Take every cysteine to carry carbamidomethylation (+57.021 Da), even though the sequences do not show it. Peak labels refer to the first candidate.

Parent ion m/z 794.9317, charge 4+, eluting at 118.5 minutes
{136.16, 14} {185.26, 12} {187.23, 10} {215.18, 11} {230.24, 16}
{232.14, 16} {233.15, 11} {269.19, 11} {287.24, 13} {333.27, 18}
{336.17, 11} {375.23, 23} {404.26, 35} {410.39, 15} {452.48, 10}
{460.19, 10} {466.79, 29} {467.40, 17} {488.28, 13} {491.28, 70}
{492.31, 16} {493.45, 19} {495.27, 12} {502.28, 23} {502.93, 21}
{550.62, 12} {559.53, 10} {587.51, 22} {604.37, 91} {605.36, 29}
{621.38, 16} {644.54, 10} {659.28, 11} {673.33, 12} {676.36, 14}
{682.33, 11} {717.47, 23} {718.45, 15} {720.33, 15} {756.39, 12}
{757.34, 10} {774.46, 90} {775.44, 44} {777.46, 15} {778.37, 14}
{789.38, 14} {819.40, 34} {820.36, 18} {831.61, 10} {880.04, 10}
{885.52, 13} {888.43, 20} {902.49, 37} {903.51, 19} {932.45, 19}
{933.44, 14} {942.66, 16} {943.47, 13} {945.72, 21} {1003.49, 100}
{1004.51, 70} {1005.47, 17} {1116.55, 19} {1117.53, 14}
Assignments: y2 = 232.14 | y3 = 333.27 | y4 = 404.26 | y5 = 491.28 | y6 = 604.37 | y7 = 717.47 | y8 = 774.46 | y9 = 902.49 | y13^2 = 673.33 | y18^2 = 945.72 | b3 = 336.17 | b6 = 621.38 | b7 = 720.33 | b8 = 819.40 | b8^2 = 410.39 | b9 = 932.45 | b9^2 = 466.79 | b12^2 = 587.51 | b13^2 = 644.54 | b16^2 = 831.61 | y8-H2O = 756.39 | b5-H2O = 488.28 | b10^2 or y10^2 = 502.28 | y10 or b10 = 1003.49 | y11 or b11 = 1116.55 | Imm-Y = 136.16 | y5 iso1 = 492.31 | y6 iso1 = 605.36 | y8 iso1 = 775.44 | b8 iso1 = 820.36 | y9 iso1 = 903.51 | b9 iso1 = 933.44
Peptide call: TPHIGDVVLAIGNPYNLGQTITQGIISATGR
Probability: 0.99
Runners-up: n/a
Molecular formula: C140H230N40O44
Calculated monoisotopic mass: 3175.6990 Da
Share of listed intensity explained: 65%
Backbone bonds with an ion: 17 of 30
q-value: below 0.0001
Residues the ladder does not order: T1-H3, I4-D6, A10-G12, P14-N16, L17-G18, Q19-T22, G30-R31

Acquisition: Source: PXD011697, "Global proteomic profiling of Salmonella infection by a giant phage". The sample was prepared from Salmonella phage SPN3US. The sample: material: cells; medium: M9CA medium with glucose. The protease here was trypsin. Acquired on Orbitrap Fusion Lumos. Fragment m/z values are accurate only to about 0.5.